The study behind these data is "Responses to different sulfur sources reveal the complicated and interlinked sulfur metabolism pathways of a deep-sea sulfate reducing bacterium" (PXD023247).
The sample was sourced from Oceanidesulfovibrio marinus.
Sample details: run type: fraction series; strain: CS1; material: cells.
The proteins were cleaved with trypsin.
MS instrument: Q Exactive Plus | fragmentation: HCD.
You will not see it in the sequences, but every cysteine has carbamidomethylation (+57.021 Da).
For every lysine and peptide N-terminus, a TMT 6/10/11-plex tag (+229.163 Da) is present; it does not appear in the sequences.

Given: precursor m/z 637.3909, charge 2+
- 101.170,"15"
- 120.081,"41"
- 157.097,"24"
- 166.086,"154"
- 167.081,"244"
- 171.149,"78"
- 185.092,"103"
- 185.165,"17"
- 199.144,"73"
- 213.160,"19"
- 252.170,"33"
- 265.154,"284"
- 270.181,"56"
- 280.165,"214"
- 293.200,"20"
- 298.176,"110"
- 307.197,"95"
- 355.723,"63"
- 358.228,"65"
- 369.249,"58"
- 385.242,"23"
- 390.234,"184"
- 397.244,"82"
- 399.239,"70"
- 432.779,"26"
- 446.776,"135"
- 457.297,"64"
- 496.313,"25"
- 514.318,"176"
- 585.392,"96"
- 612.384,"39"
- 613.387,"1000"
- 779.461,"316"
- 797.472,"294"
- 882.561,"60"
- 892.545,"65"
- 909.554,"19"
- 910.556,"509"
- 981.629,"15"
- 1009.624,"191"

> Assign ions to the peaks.
120.08  immonium F
157.10  int(VG)
166.09  y1
167.08  int(PS-H2O)
171.15  int(VV-CO)
185.09  int(PS)
185.17  int(LV-CO)
199.14  int(VV)
213.16  int(LV)
265.15  y2
280.17  int(PSL-H2O)
298.18  int(PSL)
358.23  b1
397.24  int(VPSL)
457.30  b2
496.31  b3-H2O
514.32  b3
585.39  a4
613.39  b4
779.46  b6-H2O
797.47  b6
882.56  a7
892.55  b7-H2O
910.56  b7
981.63  a8
1009.62  b8

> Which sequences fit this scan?
QVGVPSLVVF
Est. probability: 99%

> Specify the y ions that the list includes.
y1 and y2.